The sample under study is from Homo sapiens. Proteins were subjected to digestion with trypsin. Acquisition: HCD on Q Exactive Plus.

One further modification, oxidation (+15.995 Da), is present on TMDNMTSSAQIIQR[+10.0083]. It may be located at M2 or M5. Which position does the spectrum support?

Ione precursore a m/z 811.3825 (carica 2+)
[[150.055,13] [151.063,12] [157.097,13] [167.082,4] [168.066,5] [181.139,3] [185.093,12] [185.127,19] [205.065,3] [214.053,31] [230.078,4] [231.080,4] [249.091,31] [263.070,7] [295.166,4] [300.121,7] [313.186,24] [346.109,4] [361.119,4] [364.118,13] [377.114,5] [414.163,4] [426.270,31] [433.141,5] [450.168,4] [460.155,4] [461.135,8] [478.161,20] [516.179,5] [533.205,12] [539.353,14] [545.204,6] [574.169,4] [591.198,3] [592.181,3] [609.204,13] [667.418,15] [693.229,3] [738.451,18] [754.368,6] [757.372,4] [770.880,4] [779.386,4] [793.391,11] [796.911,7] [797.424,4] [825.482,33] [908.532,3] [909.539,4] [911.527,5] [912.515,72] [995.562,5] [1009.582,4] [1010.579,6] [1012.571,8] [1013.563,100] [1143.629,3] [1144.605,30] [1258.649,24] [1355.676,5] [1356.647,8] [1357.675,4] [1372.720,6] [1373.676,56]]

The peptide is TM[+15.9949]DNMTSSAQIIQR[+10.0083], with the modification on M2. Compatible with b2 at 249.091, y10 at 1144.605 and y12 at 1373.676: M2. Not compatible: M5.

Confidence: 99%
Annotated peaks: 185.093 = b2-CH4SO | 185.127 = y1 | 230.078 = int(DN) | 231.080 = b2-H2O | 249.091 = b2 | 263.070 = int(M[+15.9949]D) | 300.121 = b3-CH4SO | 313.186 = y2 | 346.109 = b3-H2O | 361.119 = int(DNM) | 364.118 = b3 | 377.114 = int(M[+15.9949]DN) | 414.163 = b4-CH4SO | 426.270 = y3 | 450.168 = a4 | 460.155 = b4-H2O | 461.135 = b4-NH3 | 478.161 = b4 | 539.353 = y4 | 545.204 = b5-CH4SO | 592.181 = b5-NH3 | 609.204 = b5 | 667.418 = y5 | 693.229 = b6-NH3 | 738.451 = y6 | 779.386 = precursor-CH4SO++ | 825.482 = y7 | 912.515 = y8 | 995.562 = y9-H2O | 1013.563 = y9 | 1144.605 = y10 | 1258.649 = y11 | 1355.676 = y12-H2O | 1356.647 = y12-NH3 | 1373.676 = y12